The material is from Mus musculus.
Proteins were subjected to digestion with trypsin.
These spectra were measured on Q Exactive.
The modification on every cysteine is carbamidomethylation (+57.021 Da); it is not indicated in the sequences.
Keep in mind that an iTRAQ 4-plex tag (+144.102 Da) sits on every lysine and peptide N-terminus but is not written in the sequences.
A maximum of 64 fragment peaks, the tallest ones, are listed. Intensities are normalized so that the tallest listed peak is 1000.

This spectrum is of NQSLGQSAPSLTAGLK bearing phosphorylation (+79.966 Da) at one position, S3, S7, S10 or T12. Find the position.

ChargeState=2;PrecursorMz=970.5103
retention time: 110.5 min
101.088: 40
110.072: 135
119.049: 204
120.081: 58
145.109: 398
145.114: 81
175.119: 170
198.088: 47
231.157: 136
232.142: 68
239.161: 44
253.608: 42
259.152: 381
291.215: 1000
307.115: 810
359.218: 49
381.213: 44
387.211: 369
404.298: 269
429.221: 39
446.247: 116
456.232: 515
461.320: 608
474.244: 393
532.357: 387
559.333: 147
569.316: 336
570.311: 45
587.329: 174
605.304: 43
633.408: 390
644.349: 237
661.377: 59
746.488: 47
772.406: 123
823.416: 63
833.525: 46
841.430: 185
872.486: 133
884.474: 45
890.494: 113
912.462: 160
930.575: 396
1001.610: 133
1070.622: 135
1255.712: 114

With the modification at S7, the peptide reads NQSLGQS[+79.9663]APSLTAGLK. Judged by y(7) at 833.525, y(8) at 930.575 and y(9) at 1001.610, the fit is to S7 and not to S10. Putting the modification on S7 matches b(3) at 474.244, b(4) at 587.329 and b(5) at 644.349; putting it on S3 does not. The ion evidence from y(5) at 633.408, y(8) at 930.575 and y(9) at 1001.610 matches a modified S7 and not a modification on T12.

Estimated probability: 99%
Peak labels: {"291.215": "y(1)", "404.298": "y(2)", "461.320": "y(3)", "532.357": "y(4)", "633.408": "y(5)", "746.488": "y(6)", "833.525": "y(7)", "930.575": "y(8)", "1001.610": "y(9)", "841.430": "y(15)(2+)", "259.152": "b(1)", "387.211": "b(2)", "474.244": "b(3)", "587.329": "b(4)", "644.349": "b(5)", "772.406": "b(6)", "1255.712": "y(12)-H3PO4", "456.232": "b(3)-H2O", "569.316": "b(4)-H2O", "912.462": "b(8)-H3PO4", "231.157": "a(1)", "359.218": "a(2)", "446.247": "a(3)", "559.333": "a(4)", "145.109": "cleaved tag"}